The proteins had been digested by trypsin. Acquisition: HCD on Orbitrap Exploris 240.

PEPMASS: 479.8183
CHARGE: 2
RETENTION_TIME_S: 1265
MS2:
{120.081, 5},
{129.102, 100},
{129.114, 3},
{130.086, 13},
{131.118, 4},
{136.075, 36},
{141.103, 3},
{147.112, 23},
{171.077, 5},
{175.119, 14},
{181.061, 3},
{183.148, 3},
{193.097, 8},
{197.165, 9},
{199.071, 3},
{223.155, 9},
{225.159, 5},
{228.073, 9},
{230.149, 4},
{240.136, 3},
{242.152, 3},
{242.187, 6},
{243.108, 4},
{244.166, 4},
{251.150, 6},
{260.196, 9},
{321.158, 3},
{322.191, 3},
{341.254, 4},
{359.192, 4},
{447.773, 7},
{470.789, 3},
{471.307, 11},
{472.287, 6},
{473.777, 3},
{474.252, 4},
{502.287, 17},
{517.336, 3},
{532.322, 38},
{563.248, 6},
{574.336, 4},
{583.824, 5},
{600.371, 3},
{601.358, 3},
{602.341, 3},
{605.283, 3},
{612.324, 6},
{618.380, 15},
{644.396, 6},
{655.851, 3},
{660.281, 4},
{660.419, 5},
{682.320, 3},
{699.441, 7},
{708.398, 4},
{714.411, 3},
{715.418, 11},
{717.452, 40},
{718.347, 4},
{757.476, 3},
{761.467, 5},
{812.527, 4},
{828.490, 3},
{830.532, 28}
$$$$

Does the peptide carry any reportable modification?
None to report.

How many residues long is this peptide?
It has 9 residues.

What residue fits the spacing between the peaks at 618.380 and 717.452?
Observed difference: 99.072. Matching residue: valine (V). Residue mass: 99.068.

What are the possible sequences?
KIVTSLGLK
Conf.: firm, 99%
Alternatives: none

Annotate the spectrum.
y1-H2O (129.10) | y1-NH3 (130.09) | y1 (147.11) | b2-NH3 (225.16) | b2 (242.19) | y2 (260.20) | b3 (341.25) | int TSLG (359.19) | parent-NH3++ (471.31) | y5 (517.34) | y6-H2O (600.37) | y6-NH3 (601.36) | y6 (618.38) | b7 (699.44) | y7 (717.45) | b8 (812.53) | y8 (830.53)

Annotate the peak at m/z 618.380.
Assignment for m/z 618.380: y6, i.e. the last 6 residues (TSLGLK), charge 1+.

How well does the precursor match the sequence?
Theoretical m/z 479.8184; mass error -0.2 ppm.

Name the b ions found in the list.
b2, b3, b7 and b8.

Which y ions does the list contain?
y1, y2, y5, y6, y7 and y8.